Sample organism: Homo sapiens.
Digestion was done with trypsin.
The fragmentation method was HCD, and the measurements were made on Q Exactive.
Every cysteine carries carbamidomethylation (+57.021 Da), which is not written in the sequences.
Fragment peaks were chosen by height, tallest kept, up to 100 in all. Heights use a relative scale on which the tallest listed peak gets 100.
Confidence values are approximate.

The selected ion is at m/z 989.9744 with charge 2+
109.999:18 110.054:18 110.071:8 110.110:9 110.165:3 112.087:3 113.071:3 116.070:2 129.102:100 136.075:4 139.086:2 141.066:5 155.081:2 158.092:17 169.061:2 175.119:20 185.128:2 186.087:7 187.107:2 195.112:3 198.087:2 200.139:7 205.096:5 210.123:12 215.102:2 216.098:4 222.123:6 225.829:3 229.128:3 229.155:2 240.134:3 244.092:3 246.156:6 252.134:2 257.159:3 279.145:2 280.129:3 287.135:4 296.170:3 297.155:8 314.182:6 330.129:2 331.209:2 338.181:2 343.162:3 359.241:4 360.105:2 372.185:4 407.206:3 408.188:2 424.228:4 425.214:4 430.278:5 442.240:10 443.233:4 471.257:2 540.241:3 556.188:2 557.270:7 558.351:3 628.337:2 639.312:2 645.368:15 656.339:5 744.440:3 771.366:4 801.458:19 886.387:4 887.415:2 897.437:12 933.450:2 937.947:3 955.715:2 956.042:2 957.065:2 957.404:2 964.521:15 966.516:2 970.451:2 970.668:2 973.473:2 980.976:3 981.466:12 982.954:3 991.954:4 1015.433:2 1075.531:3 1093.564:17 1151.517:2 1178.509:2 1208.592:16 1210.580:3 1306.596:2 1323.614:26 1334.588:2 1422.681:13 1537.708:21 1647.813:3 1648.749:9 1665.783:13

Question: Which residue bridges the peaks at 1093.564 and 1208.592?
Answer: Measured gap 115.028 versus residue mass 115.027: a match to aspartate (D).

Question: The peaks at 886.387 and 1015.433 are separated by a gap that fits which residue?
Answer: Gap: 129.046 | Match: glutamate (E) | Residue mass: 129.043

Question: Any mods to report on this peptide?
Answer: No modification to report.

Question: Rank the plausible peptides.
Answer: NAKQDVDDEYGVSQALAR - 0.99

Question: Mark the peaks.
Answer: 112.087 [R-NH3 immonium] | 136.075 [Y immonium] | 158.092 [a2] | 169.061 [b2-NH3] | 175.119 [y1] | 185.128 [int(AL)] | 186.087 [b2] | 187.107 [int(VS)] | 198.087 [int(SQ-H2O)] | 200.139 [int(AK)] | 215.102 [int(DV)] | 216.098 [int(SQ)] | 229.128 [y2-NH3] | 244.092 [int(QD)] | 246.156 [y2] | 257.159 [int(KQ)] | 287.135 [int(SQA)] | 296.170 [b3-H2O] | 297.155 [b3-NH3] | 314.182 [b3] | 330.129 [int(DVD)] | 343.162 [int(QDV)] | 359.241 [y3] | 360.105 [int(DDE)] | 372.185 [int(KQD)] | 424.228 [b4-H2O] | 425.214 [b4-NH3] | 430.278 [y4] | 442.240 [b4] | 471.257 [int(KQDV)] | 540.241 [b5-NH3] | 557.270 [b5] | 628.337 [y6-NH3] | 639.312 [b6-NH3] | 645.368 [y6] | 656.339 [b6] | 744.440 [y7] | 771.366 [b7] | 801.458 [y8] | 886.387 [b8] | 897.437 [y16++] | 964.521 [y9] | 980.976 [precursor-H2O++] | 981.466 [precursor-NH3++] | 1015.433 [b9] | 1093.564 [y10] | 1208.592 [y11] | 1306.596 [y12-NH3] | 1323.614 [y12] | 1334.588 [b12] | 1422.681 [y13] | 1537.708 [y14] | 1648.749 [y15-NH3] | 1665.783 [y15]

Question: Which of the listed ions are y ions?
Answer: y1, y2, y3, y4, y6, y7, y8, y9, y10, y11, y12, y13, y14, y15 and y16.

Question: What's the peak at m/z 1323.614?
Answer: Peak at m/z 1323.614, assigned y12: the last 12 residues (DDEYGVSQALAR), charge 1+.

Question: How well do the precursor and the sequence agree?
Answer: The theoretical m/z is 989.9769, which gives an error of -2.5 ppm.